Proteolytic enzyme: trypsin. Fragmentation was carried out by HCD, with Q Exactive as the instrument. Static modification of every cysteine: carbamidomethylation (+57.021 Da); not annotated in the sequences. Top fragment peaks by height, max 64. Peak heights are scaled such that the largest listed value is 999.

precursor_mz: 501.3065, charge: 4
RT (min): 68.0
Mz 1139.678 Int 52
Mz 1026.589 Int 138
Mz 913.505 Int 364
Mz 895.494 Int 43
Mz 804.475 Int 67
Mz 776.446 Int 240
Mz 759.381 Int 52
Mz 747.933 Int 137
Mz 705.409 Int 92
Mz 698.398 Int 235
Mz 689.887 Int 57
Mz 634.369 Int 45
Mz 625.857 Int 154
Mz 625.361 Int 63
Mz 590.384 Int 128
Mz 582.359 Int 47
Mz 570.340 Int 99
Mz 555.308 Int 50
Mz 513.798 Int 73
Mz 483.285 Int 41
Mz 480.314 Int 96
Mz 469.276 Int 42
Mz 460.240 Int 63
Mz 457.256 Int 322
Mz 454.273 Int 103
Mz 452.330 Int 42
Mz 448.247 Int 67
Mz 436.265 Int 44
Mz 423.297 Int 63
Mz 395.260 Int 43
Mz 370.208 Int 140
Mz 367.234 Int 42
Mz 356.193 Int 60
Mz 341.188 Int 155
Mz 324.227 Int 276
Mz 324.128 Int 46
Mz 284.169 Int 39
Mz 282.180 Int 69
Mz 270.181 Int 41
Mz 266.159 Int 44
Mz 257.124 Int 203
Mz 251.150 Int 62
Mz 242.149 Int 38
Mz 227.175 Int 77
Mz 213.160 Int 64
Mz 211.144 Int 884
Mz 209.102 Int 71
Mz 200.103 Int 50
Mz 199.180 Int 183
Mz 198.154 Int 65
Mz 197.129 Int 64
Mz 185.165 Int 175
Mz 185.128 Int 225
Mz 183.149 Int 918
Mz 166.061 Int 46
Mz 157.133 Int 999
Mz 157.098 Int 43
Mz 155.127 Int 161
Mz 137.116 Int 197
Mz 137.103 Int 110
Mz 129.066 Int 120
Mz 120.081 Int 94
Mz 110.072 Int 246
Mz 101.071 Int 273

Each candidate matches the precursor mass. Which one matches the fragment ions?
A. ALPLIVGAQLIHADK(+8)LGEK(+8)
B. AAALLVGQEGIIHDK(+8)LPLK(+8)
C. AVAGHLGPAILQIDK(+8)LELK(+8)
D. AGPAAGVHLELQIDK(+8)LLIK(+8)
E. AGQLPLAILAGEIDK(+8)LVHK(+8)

Chosen: A (ALPLIVGAQLIHADK(+8)LGEK(+8)). b and y ions matched to peaks: 19 for A, 1 for B, 2 for C, 2 for D and 4 for E.

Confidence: confident
Fragment annotation:
157.133: a2+
183.149: int. LP-CO
211.144: int. LP
913.505: y8+
457.256: y8++
324.227: int. LPL
101.071: imm Q
110.072: imm H
776.446: y7+
698.398: y13++
185.128: b2+
257.124: int. GAQ
137.116: y1-H2O+
199.180: int. LI-CO
185.165: int. IV-CO
155.127: y1+
341.188: y3+
625.857: y11-NH3++
370.208: int. GAQL
1026.589: y9+
747.933: y14++
590.384: y5+
129.066: int. GA
454.273: y4+
570.340: y10++
480.314: int. PLIVG
705.409: y6+
227.175: int. LI
513.798: y9++
209.102: int. HA
282.180: b3+
448.247: y8-H2O++
804.475: y15++
213.160: int. IV
460.240: int. HADK(+8)
423.297: int. PLIV
625.361: y11-H2O++
251.150: int. IH
356.193: int. VGAQ
689.887: y13-NH3++
1139.678: y10+
200.103: int. AQ
324.128: int. HAD
634.369: y11++
436.265: y4-H2O+
266.159: y2-H2O+
895.494: y8-H2O+
157.098: int. VG
270.181: int. IVG
284.169: y2+
242.149: int. QL